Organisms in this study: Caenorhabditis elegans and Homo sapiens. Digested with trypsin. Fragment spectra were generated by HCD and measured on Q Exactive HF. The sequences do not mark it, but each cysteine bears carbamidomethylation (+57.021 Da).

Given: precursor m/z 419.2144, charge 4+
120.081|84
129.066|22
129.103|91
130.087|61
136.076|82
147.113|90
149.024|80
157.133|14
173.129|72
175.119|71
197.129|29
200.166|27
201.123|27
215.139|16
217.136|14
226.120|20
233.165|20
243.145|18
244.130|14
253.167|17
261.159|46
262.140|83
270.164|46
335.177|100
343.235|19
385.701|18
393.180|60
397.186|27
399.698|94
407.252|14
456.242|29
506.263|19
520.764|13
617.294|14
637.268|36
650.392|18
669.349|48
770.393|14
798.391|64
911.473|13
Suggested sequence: LRHFDELEQIMDK (secure, 99%)
Precursor mass error: +2.5 ppm | Backbone bonds with an ion: 9 of 12 | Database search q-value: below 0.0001 | Protein: SWI/SNF complex subunit SMARCC2 (swsn-1, H8ESF3) | Neutral mass: 1672.828 Da | Order not fixed by the main ion series: L1-H3, F4-D5
Ions assigned:
120.081|84 (immonium F)
129.066|22 (?)
129.103|91 (y1-H2O+)
130.087|61 (y1-NH3+)
136.076|82 (?)
147.113|90 (y1+)
149.024|80 (?)
157.133|14 (?)
173.129|72 (?)
175.119|71 (?)
197.129|29 (?)
200.166|27 (?)
201.123|27 (?)
215.139|16 (?)
217.136|14 (?)
226.120|20 (?)
233.165|20 (?)
243.145|18 (?)
244.130|14 (y2-H2O+)
253.167|17 (b2-NH3+)
261.159|46 (?)
262.140|83 (y2+)
270.164|46 (?)
335.177|100 (b5++)
343.235|19 (?)
385.701|18 (?)
393.180|60 (y3+)
397.186|27 (?)
399.698|94 (b6++)
407.252|14 (b3+)
456.242|29 (b7++)
506.263|19 (y4+)
520.764|13 (b8++)
617.294|14 (y5-NH3+)
637.268|36 (?)
650.392|18 (?)
669.349|48 (b5+)
770.393|14 (a6+)
798.391|64 (b6+)
911.473|13 (b7+)